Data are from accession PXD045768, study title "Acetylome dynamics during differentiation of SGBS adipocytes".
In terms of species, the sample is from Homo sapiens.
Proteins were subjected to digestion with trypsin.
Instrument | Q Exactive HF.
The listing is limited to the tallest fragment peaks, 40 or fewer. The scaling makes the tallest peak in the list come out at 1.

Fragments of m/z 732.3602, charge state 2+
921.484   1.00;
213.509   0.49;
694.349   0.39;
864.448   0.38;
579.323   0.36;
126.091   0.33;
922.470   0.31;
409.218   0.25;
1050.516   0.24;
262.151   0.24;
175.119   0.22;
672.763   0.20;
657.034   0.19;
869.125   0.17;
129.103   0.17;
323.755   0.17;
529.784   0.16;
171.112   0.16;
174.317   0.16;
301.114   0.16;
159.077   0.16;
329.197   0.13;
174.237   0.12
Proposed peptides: {"IGENEGGIDK(+42.01)FSR": "99%"}
Elemental formula: C62H98N18O23 | Precursor mass error: +0.4 ppm | Bond coverage: 9 of 12 | Protein match: 1,4-alpha-glucan-branching enzyme (GBE1, Q04446) | Residues: 59-71 | Protein's organism: Homo sapiens | Precursor neutral mass: 1462.706 Da | Termini: one end was not made by the enzyme | Residues the ladder does not order: I1-G2, E3-N4, G7-I8
Matched peaks:
921.484   1.00 y8;
213.509   0.49 none;
694.349   0.39 y5;
864.448   0.38 y7;
579.323   0.36 y4;
126.091   0.33 Imm-K(ac)-NH3;
922.470   0.31 none;
409.218   0.25 y3;
1050.516   0.24 y9;
262.151   0.24 y2;
175.119   0.22 y1;
672.763   0.20 none;
657.034   0.19 none;
869.125   0.17 none;
129.103   0.17 none;
323.755   0.17 none;
529.784   0.16 none;
171.112   0.16 b2;
174.317   0.16 none;
301.114   0.16 internal GEN;
159.077   0.16 none;
329.197   0.13 none;
174.237   0.12 none